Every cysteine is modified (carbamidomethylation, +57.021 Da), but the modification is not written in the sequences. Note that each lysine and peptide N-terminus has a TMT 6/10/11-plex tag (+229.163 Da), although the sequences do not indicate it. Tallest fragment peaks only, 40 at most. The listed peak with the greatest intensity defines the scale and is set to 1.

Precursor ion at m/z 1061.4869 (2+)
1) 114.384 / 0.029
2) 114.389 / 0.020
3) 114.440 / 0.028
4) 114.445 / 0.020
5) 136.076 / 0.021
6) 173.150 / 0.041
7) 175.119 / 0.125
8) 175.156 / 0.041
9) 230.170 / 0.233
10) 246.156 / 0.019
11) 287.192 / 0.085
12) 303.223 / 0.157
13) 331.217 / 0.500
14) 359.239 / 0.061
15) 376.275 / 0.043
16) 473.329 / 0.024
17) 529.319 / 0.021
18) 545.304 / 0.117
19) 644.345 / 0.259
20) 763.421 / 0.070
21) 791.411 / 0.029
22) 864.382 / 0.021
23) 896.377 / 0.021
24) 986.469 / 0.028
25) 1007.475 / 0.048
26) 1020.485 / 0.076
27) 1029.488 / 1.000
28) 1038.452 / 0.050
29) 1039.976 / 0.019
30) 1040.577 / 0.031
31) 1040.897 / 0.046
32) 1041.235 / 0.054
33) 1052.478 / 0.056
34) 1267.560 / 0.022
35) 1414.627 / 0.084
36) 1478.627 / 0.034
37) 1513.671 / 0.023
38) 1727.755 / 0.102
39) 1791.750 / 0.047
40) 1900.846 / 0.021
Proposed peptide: TPTDFM(+15.99)EW(+31.99)YEGELAR, 85%
Modified residues: oxidation on M6 and dioxidation on W8; Chemical formula: C91[13C]4H137N20[15N]O32S; Calculated monoisotopic mass: 2120.9564 Da; Cleavages seen: 8 of 14; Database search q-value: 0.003; Species: Oceanidesulfovibrio marinus; Neutral mass: 2120.959 Da
Fragment annotation:
1) 114.384 / 0.029 = unknown
2) 114.389 / 0.020 = unknown
3) 114.440 / 0.028 = unknown
4) 114.445 / 0.020 = unknown
5) 136.076 / 0.021 = imm(Y)
6) 173.150 / 0.041 = unknown
7) 175.119 / 0.125 = y1
8) 175.156 / 0.041 = unknown
9) 230.170 / 0.233 = cleaved tag
10) 246.156 / 0.019 = y2
11) 287.192 / 0.085 = unknown
12) 303.223 / 0.157 = a1
13) 331.217 / 0.500 = b1
14) 359.239 / 0.061 = y3
15) 376.275 / 0.043 = unknown
16) 473.329 / 0.024 = unknown
17) 529.319 / 0.021 = b3
18) 545.304 / 0.117 = y5
19) 644.345 / 0.259 = b4
20) 763.421 / 0.070 = a5
21) 791.411 / 0.029 = b5
22) 864.382 / 0.021 = y14-CH4SO^2
23) 896.377 / 0.021 = y14^2
24) 986.469 / 0.028 = unknown
25) 1007.475 / 0.048 = unknown
26) 1020.485 / 0.076 = unknown
27) 1029.488 / 1.000 = precursor-CH4SO^2
28) 1038.452 / 0.050 = y8-NH3
29) 1039.976 / 0.019 = unknown
30) 1040.577 / 0.031 = unknown
31) 1040.897 / 0.046 = unknown
32) 1041.235 / 0.054 = unknown
33) 1052.478 / 0.056 = precursor-H2O^2
34) 1267.560 / 0.022 = y10-CH4SO
35) 1414.627 / 0.084 = y11-CH4SO
36) 1478.627 / 0.034 = y11
37) 1513.671 / 0.023 = b10-CH4SO
38) 1727.755 / 0.102 = y14-CH4SO
39) 1791.750 / 0.047 = y14
40) 1900.846 / 0.021 = unknown

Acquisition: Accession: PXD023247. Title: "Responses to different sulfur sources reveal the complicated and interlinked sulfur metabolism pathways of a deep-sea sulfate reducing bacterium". The sample originates from Oceanidesulfovibrio marinus. The sample: run type: fraction series; strain: CS1; material: cells. Proteolytic enzyme: trypsin. The measurements used Q Exactive Plus as the mass spectrometer and HCD for fragmentation.